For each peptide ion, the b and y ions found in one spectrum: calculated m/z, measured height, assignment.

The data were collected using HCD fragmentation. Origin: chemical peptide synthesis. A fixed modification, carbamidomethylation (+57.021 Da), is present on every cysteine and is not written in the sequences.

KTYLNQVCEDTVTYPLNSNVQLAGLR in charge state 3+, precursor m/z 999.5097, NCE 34
175.119 / 32 y1 | 288.203 / 6 y2 | 345.224 / 13 y3 | 416.262 / 9 y4 | 529.346 / 9 y5 | 641.367 / 14 y12++ | 657.404 / 15 y6 | 756.473 / 6 y7 | 870.516 / 13 y8 | 957.548 / 21 y9 |
1071.591 / 42 y10 | 1184.675 / 18 y11 | 1251.567 / 8 b10 | 1281.727 / 100 y12 | 1444.791 / 13 y13 | 1545.838 / 12 y14

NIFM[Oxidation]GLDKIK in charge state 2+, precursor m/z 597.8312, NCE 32
147.113 / 27 y1 | 228.134 / 75 b2 | 260.197 / 12 y2 | 375.203 / 22 b3 | 388.292 / 24 y3 | 410.733 / 7 y7++ | 484.268 / 63 y8++ | 503.319 / 13 y4 | 522.238 / 5 b4 | 540.810 / 13 y9++ |
579.260 / 2 b5 | 616.403 / 5 y5 | 673.424 / 57 y6 | 692.344 / 3 b6 | 807.371 / 3 b7 | 820.460 / 40 y7 | 935.466 / 2 b8 | 967.528 / 100 y8 | 1048.550 / 5 b9 | 1080.612 / 1 y9

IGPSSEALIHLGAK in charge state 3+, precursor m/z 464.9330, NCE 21
147.113 / 1 y1 | 171.113 / 16 b2 | 263.161 / 1 y5++ | 268.166 / 1 b3 | 275.171 / 2 y3 | 319.703 / 1 y6++ | 376.245 / 1 y7++ | 388.255 / 2 y4 | 411.763 / 2 y8++ | 442.230 / 1 b5 |
476.285 / 1 y9++ | 503.272 / 1 b10++ | 519.801 / 6 y10++ | 525.314 / 6 y5 | 563.317 / 8 y11++ | 611.843 / 54 y12++ | 638.398 / 4 y6 | 640.354 / 100 y13++ | 642.309 / 2 b7 | 751.482 / 2 y7 |
755.393 / 2 b8 | 822.520 / 2 y8 | 1038.594 / 1 y10 | 1125.626 / 1 y11

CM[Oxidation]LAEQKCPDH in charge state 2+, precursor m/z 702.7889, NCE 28
156.077 / 100 y1 | 308.073 / 84 b2 | 368.156 / 66 y3 | 421.157 / 52 b3 | 492.194 / 25 b4 | 528.187 / 27 y4 | 656.282 / 28 y5 | 784.341 / 23 y6 | 913.383 / 55 y7 | 984.420 / 66 y8 |
1097.504 / 62 y9 | 1249.501 / 22 b10

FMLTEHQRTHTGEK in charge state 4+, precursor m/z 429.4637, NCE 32
147.113 / 20 y1 | 276.155 / 4 y2 | 279.116 / 7 b2 | 333.177 / 15 y3 | 365.188 / 7 y9+++ | 408.202 / 2 y10+++ | 414.720 / 4 y7++ | 434.225 / 17 y4 | 441.885 / 14 y11+++ | 478.749 / 15 y8++ |
479.580 / 15 y12+++ | 493.248 / 1 b4 | 522.258 / 1 b8++ | 523.260 / 4 y13+++ | 547.279 / 40 y9++ | 571.283 / 5 y5 | 572.782 / 2 b9++ | 611.800 / 31 y10++ | 622.291 / 1 b5 | 641.311 / 3 b10++ |
662.324 / 100 y11++ | 672.331 / 3 y6 | 718.866 / 28 y12++ | 720.346 / 2 b12++ | 828.432 / 6 y7 | 956.491 / 5 y8 | 1093.550 / 2 y9

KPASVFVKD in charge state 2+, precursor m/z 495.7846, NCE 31
134.045 / 60 y1 | 262.140 / 77 y2 | 361.208 / 11 y3 | 431.737 / 32 y8++ | 483.293 / 25 b5 | 508.277 / 17 y4 | 630.361 / 41 b6 | 694.377 / 14 y6 | 729.429 / 100 b7 | 765.414 / 22 y7 |
862.467 / 72 y8

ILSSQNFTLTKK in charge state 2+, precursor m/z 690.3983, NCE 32
147.113 / 12 y1 | 227.175 / 44 b2 | 275.208 / 11 y2 | 314.207 / 8 b3 | 376.255 / 14 y3 | 489.340 / 10 y4 | 533.798 / 13 y9++ | 577.314 / 42 y10++ | 590.387 / 17 y5 | 633.856 / 24 y11++ |
737.456 / 14 y6 | 851.499 / 27 y7 | 979.557 / 11 y8 | 1066.589 / 26 y9 | 1153.621 / 100 y10 | 1266.705 / 12 y11

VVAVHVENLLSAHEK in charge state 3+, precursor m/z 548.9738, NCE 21
147.113 / 6 y1 | 199.144 / 16 b2 | 286.145 / 2 y5++ | 342.687 / 3 y6++ | 481.277 / 11 b9++ | 484.251 / 4 y4 | 520.772 / 4 y9++ | 571.283 / 24 y5 | 638.836 / 16 y11++ | 684.367 / 15 y6 |
688.370 / 10 y12++ | 723.889 / 100 y13++ | 773.423 / 12 y14++ | 848.462 / 5 b8 | 961.547 / 14 b9

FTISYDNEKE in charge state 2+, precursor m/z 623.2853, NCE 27
148.060 / 5 y1 | 249.123 / 63 b2 | 276.155 / 11 y2 | 362.207 / 2 b3 | 399.169 / 1 y6++ | 405.198 / 3 y3 | 442.685 / 1 y7++ | 449.239 / 6 b4 | 499.227 / 13 y8++ | 519.241 / 9 y4 |
549.751 / 2 y9++ | 549.759 / 2 b9++ | 612.303 / 1 b5 | 634.268 / 17 y5 | 727.330 / 1 b6 | 797.331 / 35 y6 | 841.373 / 1 b7 | 884.363 / 100 y7 | 970.415 / 1 b8 | 997.447 / 78 y8 |
1098.495 / 17 y9 | 1098.510 / 17 b9

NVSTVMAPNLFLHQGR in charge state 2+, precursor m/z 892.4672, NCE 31
175.119 / 5 y1 | 214.119 / 27 b2 | 232.140 / 4 y2 | 301.151 / 2 b3 | 360.199 / 8 y3 | 402.198 / 4 b4 | 497.258 / 12 y4 | 501.267 / 5 b5 | 541.299 / 10 y9++ | 576.817 / 3 y10++ |
610.342 / 7 y5 | 632.307 / 5 b6 | 642.338 / 6 y11++ | 703.344 / 5 b7 | 742.396 / 2 y13++ | 785.912 / 9 y14++ | 870.494 / 2 y7 | 984.537 / 4 y8 | 1081.590 / 100 y9 | 1152.627 / 45 y10 |
1283.668 / 49 y11 | 1382.736 / 11 y12 | 1483.784 / 7 y13 | 1570.816 / 11 y14